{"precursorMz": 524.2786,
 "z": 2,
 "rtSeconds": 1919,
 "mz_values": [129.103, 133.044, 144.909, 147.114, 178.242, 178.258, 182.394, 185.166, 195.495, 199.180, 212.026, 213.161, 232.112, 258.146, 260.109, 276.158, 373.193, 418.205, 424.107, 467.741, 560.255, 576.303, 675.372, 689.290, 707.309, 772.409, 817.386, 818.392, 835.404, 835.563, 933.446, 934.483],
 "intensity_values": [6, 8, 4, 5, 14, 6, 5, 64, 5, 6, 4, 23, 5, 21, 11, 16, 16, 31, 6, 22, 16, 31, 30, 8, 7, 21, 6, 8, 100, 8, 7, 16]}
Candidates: {"LVC[+57.0215]VGKDEK": 0.99}
Formula: C44H78N12O15S | Theoretical neutral mass: 1046.5430 Da | Precursor mass error: -0.4 ppm | Share of listed intensity explained: 78% | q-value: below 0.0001 | Species: Caenorhabditis elegans | Observed mass: 1046.543 Da | Residues whose order the peaks leave open: G5-D7
Assignments: 147.114 [y(1)], 276.158 [y(2)], 576.303 [y(5)], 675.372 [y(6)], 835.404 [y(7)], 418.205 [y(7)^2+], 467.741 [y(8)^2+], 213.161 [b(2)], 373.193 [b(3)], 772.409 [b(7)], 129.103 [y(1)-18], 258.146 [y(2)-18], 817.386 [y(7)-18], 185.166 [a(2)], 232.112 [VC[+57.0215]-28 internal], 260.109 [VC[+57.0215] internal], 133.044 [imm(C(cam))]

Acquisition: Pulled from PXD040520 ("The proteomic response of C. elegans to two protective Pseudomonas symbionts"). This one is from Caenorhabditis elegans. About 1,500 worms per replicate were lysed with SDS/guanidinium buffer, sonicated with glass beads, reduced, alkylated and digested by SP3. Label-free DDA HCD nanoLC-MS/MS used a 2 h gradient on a 50 cm C18 column with an Orbitrap Fusion Lumos. The sample: material: whole body; genotype: wild type; treatment: Pseudomonas lurida MYb11; time: 12 h post L4 (young adult); medium: peptone-free medium plates. Digestion: trypsin. The mass spectrometer used was Orbitrap Fusion Lumos, with HCD as the fragmentation method.